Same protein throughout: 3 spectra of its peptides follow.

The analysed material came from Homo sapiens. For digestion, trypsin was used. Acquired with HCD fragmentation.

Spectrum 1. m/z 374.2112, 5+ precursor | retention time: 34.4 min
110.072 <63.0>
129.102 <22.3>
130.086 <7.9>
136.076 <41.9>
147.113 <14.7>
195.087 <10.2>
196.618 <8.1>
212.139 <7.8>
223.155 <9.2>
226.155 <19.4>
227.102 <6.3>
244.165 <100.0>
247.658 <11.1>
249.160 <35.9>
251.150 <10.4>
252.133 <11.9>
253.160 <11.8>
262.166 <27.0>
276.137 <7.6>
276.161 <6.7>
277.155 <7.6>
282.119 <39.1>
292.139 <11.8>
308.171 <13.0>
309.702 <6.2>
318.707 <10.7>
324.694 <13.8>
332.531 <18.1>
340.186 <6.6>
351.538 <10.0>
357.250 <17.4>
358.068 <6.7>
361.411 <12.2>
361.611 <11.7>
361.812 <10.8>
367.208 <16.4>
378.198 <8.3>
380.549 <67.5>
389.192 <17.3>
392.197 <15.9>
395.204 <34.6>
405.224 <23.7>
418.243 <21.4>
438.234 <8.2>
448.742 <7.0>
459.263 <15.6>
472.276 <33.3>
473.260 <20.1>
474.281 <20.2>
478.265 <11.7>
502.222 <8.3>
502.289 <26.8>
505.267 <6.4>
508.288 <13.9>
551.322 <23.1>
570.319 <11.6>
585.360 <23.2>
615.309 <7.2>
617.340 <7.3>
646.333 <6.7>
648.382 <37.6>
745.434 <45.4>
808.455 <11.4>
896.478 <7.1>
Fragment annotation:
ion	m/z
y1 +K	147.113
y2 +P	244.165
y3 +I	357.250
y4++ +H	247.658
y6 +PG	648.382
y6++	324.694
y7 +P	745.434
y9+++ +HI	332.531
y10+++ +G	351.538
y11++ +S	570.319
y11+++	380.549
y12+++ +L	418.243
b2 +M(ox)K	276.137
y1-H2O	129.102
y1-NH3	130.086
y2-H2O	226.155
b2-CH4SO	212.139
b4-CH4SO	438.234
b5-CH4SO	551.322
b8-CH4SO	808.455
precursor-CH4SO^5	361.411
internal GH	195.087
internal HI-CO	223.155
internal PE	227.102
internal HI	251.150
internal PPG	252.133
internal SGH	282.119
internal PGH	292.139
internal GHI	308.171
internal PEL	340.186
internal PPGH	389.192
internal LSGH	395.204
internal GHIP	405.224
imm H	110.072
precursor-CH4SO^5 iso1	361.611
precursor-CH4SO^5 iso2	361.812
Suggested sequence: M(ox)KPELLSGHIPPGHIPK (confidence 99%)

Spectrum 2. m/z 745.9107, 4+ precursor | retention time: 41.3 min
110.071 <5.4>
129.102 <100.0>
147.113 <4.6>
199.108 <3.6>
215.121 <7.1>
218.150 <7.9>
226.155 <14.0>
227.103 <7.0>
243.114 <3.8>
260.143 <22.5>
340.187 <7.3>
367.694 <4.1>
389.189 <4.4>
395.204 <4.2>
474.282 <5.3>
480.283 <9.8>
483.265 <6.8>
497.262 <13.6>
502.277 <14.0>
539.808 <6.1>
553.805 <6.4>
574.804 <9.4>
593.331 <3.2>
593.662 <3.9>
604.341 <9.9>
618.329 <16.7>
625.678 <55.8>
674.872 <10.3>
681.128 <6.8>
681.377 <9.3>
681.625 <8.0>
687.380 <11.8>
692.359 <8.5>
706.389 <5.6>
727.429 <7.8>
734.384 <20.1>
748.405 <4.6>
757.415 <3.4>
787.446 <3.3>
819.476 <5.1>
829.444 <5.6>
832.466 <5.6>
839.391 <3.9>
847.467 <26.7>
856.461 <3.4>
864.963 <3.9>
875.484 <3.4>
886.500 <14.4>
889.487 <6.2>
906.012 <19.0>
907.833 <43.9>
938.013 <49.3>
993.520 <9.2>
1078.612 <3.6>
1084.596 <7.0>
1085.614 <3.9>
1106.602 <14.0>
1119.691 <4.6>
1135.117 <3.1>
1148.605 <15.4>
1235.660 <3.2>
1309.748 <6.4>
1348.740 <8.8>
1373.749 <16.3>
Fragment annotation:
ion	m/z
y1 +K	147.113
y2 +A	218.150
y4 +YV	480.283
y6 +PD	692.359
y7 +M(ox)	839.391
y10 +PIV	1148.605
y10++	574.804
y12 +PK	1373.749
y12++	687.380
y16++	889.487
y16+++	593.331
y17++ +P	938.013
y17+++	625.678
y21++	1135.117
y23+++ +LL	832.466
y24+++ +E	875.484
y25+++ +P	907.833
y25++++	681.128
b2 +MK	260.143
b8	856.461
b9 +H	993.520
b9++	497.262
b10 +I	1106.602
b10++	553.805
y1-H2O	129.102
y10-CH4SO	1084.596
y12-CH4SO	1309.748
y17-CH4SO++	906.012
b2-NH3	243.114
a10	1078.612
internal PE-CO	199.108
internal KP	226.155
internal PE	227.103
internal PEL	340.187
internal LSGH	395.204
internal PPGHI	502.277
imm H	110.071
y16+++ iso1	593.662
y25++++ iso1	681.377
y25++++ iso2	681.625
Suggested sequence: MKPELLSGHIPPGHIPKPIVM(ox)PDYVAK (confidence 99%)

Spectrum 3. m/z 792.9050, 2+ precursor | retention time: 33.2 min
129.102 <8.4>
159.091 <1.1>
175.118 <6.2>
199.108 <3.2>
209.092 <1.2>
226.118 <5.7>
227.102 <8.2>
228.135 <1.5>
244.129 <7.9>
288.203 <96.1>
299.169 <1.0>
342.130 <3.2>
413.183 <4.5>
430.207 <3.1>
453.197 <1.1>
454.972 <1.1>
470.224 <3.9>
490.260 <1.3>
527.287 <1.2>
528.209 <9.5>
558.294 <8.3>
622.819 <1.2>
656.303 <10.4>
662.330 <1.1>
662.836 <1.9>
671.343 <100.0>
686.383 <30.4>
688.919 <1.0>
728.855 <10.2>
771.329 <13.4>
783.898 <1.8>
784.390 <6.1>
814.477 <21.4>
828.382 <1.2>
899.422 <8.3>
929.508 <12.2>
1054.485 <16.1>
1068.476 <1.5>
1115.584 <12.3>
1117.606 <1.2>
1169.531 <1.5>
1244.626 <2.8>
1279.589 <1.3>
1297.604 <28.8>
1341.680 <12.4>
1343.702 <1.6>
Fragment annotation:
ion	m/z
y1 +R	175.118
y2 +I	288.203
y4 +SD	490.260
y6 +PV	686.383
y7 +K	814.477
y8 +D	929.508
y9 +W	1115.584
y9++	558.294
y10 +E	1244.626
y10++	622.819
y11 +P	1341.680
y11++	671.343
y12++ +D	728.855
b2 +KD	244.129
b4 +PE	470.224
b5 +W	656.303
b6 +D	771.329
b7 +K	899.422
b11	1297.604
y11-NH3++	662.836
b2-H2O	226.118
b2-NH3	227.102
b4-NH3	453.197
b11-H2O	1279.589
precursor-H2O++	783.898
precursor-NH3++	784.390
internal DPE	342.130
internal PEW	413.183
internal WDK	430.207
internal DPEW	528.209
imm W	159.091
Suggested sequence: KDPEWDKPVSDIR (confidence 99%)

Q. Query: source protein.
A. MARVEL domain-containing protein 2 (MARVELD2, Q8N4S9).

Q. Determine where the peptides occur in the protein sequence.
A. KDPEWDKPVSDIR (95-107), MKPELLSGHIPPGHIPK (419-435), MKPELLSGHIPPGHIPKPIVMPDYVAK (419-445).

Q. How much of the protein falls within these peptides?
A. 7% (40 of 558 residues).